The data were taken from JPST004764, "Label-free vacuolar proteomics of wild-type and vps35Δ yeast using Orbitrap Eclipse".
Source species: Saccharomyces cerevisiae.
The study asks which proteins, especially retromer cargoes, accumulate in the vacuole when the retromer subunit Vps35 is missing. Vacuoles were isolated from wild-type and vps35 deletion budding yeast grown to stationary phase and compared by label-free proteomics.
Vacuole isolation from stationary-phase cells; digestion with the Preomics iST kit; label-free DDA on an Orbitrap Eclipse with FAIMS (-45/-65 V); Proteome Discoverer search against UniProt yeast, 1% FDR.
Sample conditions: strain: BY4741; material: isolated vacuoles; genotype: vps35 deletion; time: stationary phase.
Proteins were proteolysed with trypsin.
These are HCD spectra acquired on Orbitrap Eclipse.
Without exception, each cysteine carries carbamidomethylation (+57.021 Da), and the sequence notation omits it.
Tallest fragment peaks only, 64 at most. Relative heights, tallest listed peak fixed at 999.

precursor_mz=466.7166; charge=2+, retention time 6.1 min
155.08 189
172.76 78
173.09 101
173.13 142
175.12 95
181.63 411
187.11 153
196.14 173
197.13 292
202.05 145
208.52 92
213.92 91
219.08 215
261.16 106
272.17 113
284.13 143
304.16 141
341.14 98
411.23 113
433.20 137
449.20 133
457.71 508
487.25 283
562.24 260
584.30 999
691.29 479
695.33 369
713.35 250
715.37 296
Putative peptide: QLEEEER (50%) or QIEEEER (50%)
Leucine and isoleucine cannot be told apart here.
Observed mass: 931.419 Da
Labelled peaks under the best match:
155.08 189 unassigned
172.76 78 unassigned
173.09 101 unassigned
173.13 142 unassigned
175.12 95 y1+
181.63 411 unassigned
187.11 153 unassigned
196.14 173 unassigned
197.13 292 unassigned
202.05 145 unassigned
208.52 92 unassigned
213.92 91 unassigned
219.08 215 unassigned
261.16 106 unassigned
272.17 113 unassigned
284.13 143 unassigned
304.16 141 y2+
341.14 98 unassigned
411.23 113 unassigned
433.20 137 y3+
449.20 133 unassigned
457.71 508 precursor-H2O++
487.25 283 unassigned
562.24 260 y4+
584.30 999 unassigned
691.29 479 y5+
695.33 369 unassigned
713.35 250 unassigned
715.37 296 unassigned